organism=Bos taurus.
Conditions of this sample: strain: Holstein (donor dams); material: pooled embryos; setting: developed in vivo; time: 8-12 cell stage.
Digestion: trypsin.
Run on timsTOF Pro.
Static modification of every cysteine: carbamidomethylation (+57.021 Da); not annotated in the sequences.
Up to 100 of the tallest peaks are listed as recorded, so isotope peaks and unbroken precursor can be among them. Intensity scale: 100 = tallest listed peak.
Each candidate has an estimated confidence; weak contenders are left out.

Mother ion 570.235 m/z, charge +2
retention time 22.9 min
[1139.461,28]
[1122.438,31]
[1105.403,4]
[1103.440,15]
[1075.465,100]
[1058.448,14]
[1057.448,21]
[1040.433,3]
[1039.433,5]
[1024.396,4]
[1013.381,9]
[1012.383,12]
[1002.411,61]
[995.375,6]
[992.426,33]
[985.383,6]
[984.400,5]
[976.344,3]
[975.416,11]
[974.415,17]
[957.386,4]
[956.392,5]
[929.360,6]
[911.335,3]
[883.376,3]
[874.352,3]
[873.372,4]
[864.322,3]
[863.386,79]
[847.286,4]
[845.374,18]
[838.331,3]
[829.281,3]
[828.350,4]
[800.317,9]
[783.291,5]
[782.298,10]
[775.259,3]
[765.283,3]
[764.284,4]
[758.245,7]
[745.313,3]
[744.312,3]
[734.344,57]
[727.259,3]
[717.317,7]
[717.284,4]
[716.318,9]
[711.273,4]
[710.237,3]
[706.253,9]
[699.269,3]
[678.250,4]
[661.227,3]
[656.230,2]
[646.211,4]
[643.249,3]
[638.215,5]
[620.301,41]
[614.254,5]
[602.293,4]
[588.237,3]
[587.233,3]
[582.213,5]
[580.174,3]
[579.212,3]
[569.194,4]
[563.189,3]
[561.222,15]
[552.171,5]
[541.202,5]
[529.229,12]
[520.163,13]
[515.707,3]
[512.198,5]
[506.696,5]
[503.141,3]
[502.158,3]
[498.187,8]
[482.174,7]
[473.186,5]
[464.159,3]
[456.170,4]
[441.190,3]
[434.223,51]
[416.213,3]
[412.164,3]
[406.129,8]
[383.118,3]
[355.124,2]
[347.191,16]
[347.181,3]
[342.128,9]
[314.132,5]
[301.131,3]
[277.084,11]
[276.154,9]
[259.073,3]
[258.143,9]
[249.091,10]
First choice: M[Oxidation]EENWSAEK (99%)
Calculated monoisotopic mass: 1138.4601 Da
Matched intensity: 45%
Cleavages seen: 7 of 8
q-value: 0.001
Protein match: Zona pellucida sperm-binding protein 3 (ZP3, P48830)
Protein's organism: Bos taurus
Observed mass: 1138.455 Da
Specificity: one end was not made by the enzyme
Residues whose order the peaks leave open: E8-K9
Ion assignments: 249.091 (a2) | 258.143 (y2-18) | 259.073 (b2-18) | 276.154 (y2) | 277.084 (b2) | 342.128 (b3-64) | 347.191 (y3) | 406.129 (b3) | 416.213 (y4-18) | 434.223 (y4) | 456.170 (b4-64) | 502.158 (b4-18) | 503.141 (b4-17) | 602.293 (y5-18) | 620.301 (y5) | 678.250 (a5) | 706.253 (b5) | 734.344 (y6) | 800.317 (b7-64) | 845.374 (y7-18) | 847.286 (b7-17) | 863.386 (y7) | 864.322 (b7) | 929.360 (b8-64) | 974.415 (y8-18) | 975.416 (y8-18 13C) | 992.426 (y8) | 1139.461 (p)